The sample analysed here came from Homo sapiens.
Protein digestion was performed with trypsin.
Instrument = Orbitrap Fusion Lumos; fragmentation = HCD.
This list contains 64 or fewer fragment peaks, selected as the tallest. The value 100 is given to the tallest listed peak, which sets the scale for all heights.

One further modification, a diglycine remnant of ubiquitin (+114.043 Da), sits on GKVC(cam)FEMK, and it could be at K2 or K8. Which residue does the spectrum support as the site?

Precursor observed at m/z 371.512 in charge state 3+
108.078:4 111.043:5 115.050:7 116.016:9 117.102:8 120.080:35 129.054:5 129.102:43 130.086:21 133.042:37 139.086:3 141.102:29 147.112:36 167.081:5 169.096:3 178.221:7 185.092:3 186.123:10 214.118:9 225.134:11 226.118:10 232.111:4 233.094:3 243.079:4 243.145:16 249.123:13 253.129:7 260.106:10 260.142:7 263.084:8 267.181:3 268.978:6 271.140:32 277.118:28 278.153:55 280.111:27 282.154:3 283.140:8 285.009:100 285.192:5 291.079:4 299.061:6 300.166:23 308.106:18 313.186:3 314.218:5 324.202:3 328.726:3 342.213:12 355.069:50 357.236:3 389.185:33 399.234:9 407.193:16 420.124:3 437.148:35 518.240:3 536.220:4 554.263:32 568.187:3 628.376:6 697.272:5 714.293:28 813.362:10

Position of the modification: K2. Written out: GK(gg)VC(cam)FEMK. Ion evidence (y1 at 147.112, y2 at 278.153 and y4 at 554.263) fits K2, not K8.

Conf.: very high
Peak assignments:
imm(F)	120.080
y1-H2O	129.102
y1-NH3	130.086
imm(C(cam))	133.042
y1	147.112
y2-H2O	260.142
y2	278.153
b2-H2O	282.154
b2-NH3	283.140
b2	300.166
y3-H2O	389.185
b3	399.234
y3	407.193
internal C(cam)FE	437.148
internal VC(cam)FE	536.220
y4	554.263
internal C(cam)FEM	568.187
y5-NH3	697.272
y5	714.293
y6	813.362